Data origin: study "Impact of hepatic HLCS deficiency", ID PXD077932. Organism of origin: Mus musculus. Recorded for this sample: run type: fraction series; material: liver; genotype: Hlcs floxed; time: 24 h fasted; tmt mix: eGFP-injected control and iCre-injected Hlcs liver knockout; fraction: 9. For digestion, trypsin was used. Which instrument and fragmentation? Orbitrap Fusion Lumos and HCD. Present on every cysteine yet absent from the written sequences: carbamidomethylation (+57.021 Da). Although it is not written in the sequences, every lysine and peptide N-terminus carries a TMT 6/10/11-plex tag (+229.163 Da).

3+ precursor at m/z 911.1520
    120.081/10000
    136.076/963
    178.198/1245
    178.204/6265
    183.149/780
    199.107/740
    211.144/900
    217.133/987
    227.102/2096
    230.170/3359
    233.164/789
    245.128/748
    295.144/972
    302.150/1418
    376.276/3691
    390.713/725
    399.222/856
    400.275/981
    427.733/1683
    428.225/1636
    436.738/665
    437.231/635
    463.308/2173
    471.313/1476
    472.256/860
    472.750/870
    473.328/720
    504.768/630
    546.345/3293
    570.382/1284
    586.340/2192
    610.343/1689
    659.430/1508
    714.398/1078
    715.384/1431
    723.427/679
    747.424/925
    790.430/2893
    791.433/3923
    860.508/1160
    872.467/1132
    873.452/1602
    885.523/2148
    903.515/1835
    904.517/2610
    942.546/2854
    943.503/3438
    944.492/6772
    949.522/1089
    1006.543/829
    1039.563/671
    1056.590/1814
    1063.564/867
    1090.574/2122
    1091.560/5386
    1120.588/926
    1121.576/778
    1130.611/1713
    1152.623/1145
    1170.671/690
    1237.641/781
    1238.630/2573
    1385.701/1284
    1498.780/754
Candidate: AVAN[Deamidated]ETGAFFFLINGPEIM[Oxidation]SK
Confidence: 0.99
Precursor error: -0.1 ppm | Explained intensity: 53% | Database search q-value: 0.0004 | Organism: Mus musculus | Precursor neutral mass: 2730.434 Da
What each peak is: 120.081 (Imm-F); 230.170 (cleaved tag); 376.276 (y1); 400.275 (b2); 463.308 (y2); 471.313 (b3); 546.345 (y3-CH4SO); 586.340 (b4); 610.343 (y3); 659.430 (y4-CH4SO); 715.384 (b5); 723.427 (y4); 873.452 (b7); 885.523 (y6-CH4SO); 942.546 (y7-CH4SO); 944.492 (b8); 949.522 (y6); 1006.543 (y7); 1056.590 (y8-CH4SO); 1063.564 (a9); 1091.560 (b9); 1120.588 (y8); 1238.630 (b10); 1385.701 (b11); 1498.780 (b12)